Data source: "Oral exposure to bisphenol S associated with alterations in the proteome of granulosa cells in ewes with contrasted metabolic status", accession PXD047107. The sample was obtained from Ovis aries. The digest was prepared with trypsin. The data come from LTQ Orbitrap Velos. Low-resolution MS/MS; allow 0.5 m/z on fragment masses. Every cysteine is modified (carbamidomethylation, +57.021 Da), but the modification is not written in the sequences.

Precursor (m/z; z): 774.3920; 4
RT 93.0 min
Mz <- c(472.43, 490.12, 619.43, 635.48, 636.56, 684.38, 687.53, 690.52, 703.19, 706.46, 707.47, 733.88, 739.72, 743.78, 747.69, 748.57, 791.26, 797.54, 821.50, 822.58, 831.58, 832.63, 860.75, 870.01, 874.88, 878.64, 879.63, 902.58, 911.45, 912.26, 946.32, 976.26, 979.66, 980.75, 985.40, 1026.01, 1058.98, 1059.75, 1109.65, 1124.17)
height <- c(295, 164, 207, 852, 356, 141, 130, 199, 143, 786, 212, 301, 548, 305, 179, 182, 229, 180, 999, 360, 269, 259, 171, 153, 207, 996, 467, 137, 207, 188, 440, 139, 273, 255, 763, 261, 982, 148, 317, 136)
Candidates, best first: none found
Neutral mass: 3093.539 Da